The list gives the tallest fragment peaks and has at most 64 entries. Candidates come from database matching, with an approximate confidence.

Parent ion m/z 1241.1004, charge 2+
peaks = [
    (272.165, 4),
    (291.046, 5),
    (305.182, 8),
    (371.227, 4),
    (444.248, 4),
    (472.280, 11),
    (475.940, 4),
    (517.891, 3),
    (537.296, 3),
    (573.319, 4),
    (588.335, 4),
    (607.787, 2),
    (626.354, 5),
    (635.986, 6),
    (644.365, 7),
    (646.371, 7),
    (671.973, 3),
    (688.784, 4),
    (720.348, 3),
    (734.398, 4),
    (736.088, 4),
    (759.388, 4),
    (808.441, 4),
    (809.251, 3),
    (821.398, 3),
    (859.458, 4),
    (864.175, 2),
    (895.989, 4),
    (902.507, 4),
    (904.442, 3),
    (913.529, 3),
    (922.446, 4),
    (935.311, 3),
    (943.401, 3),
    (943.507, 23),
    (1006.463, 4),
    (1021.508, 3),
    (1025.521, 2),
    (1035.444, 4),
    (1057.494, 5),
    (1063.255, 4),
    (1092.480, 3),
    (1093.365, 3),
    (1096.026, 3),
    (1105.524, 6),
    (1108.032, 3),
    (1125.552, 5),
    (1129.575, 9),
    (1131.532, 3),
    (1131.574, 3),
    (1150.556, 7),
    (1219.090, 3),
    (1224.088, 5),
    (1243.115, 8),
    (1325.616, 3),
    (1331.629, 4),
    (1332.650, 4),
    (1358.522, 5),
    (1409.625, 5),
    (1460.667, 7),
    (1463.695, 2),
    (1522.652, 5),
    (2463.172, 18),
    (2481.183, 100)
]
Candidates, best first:
#1 SALVTTAYDVEN[Deamidated]SGEPIEDLATGK - 95%
Molecular formula: C106H169N25O43 | Calculated monoisotopic mass: 2480.1806 Da | Matched intensity: 53% | Cleavages seen: 12 of 23 | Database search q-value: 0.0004 | Observed mass: 2480.186 Da | Residues the ladder does not order: S1-L3, Y8-D9, N12-S13, P16-A21, T22-K24
Explained peaks: 2481.183 = prec, 943.507 = y9, 472.280 = b5, 1129.575 = y11, 305.182 = y3, 644.365 = b7, 1150.556 = b11, 1460.667 = y14, 1105.524 = y21++, 1409.625 = b14, 626.354 = b7-H2O, 922.446 = b9, 573.319 = b6, 272.165 = b3, 371.227 = b4, 1331.629 = y13, 904.442 = b9-H2O, 1021.508 = b10

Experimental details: Biological source: Arabidopsis thaliana. Recorded for this sample: material: flower buds; genotype: pPCNA1-PCNA1-TagRFP expressing; treatment: pull-down with RFP-Trap; extract: formaldehyde cross-linked RFP-Trap immunoprecipitate. The digest was prepared with trypsin. MS instrument: timsTOF Pro 2.